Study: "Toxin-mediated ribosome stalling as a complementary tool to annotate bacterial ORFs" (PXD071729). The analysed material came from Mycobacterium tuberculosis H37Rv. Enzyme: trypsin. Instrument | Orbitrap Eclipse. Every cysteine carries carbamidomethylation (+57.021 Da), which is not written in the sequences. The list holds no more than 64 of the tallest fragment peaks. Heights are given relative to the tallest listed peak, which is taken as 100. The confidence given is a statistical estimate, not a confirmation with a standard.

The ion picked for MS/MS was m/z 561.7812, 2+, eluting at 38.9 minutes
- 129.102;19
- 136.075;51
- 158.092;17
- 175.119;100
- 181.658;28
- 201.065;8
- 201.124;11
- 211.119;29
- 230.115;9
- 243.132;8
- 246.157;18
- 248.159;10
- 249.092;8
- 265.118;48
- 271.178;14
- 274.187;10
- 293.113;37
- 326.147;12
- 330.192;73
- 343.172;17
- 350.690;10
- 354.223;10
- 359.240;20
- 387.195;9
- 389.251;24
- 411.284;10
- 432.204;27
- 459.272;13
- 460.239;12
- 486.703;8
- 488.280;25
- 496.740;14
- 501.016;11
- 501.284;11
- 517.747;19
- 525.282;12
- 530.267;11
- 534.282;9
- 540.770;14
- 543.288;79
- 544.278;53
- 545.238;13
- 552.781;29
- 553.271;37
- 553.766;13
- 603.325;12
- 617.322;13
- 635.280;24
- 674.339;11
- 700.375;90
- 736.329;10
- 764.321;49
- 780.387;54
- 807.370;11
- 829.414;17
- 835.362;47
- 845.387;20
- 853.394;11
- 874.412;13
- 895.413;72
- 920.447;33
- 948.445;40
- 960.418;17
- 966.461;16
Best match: ARDYEEALR - very high
Calculated monoisotopic mass: 1121.5465 Da
Precursor error: +1.2 ppm
Bond coverage: 7 of 8
Protein match: methylmalonate-semialdehyde dehydrogenase (CoA acylating) (mmsA, O53816)
Residues: 406-414
Order not fixed by the main ion series: A1-R2
Fragment assignments: 175.119 = y1 | 895.413 = y7 | 780.387 = y6 | 136.075 = imm Y | 764.321 = b6 | 265.118 = int. YE-CO | 835.362 = b7 | 948.445 = b8 | 293.113 = int. YE | 553.271 = parent-NH3 2+ | 920.447 = a8 | 211.119 = b2-NH3 | 552.781 = parent-H2O 2+ | 488.280 = y4 | 635.280 = b5 | 359.240 = y3 | 517.747 = y8-NH3 2+ | 158.092 = y1-NH3 | 343.172 = b3 | 271.178 = y2-NH3 | 617.322 = y5 | 326.147 = b3-NH3 | 736.329 = a6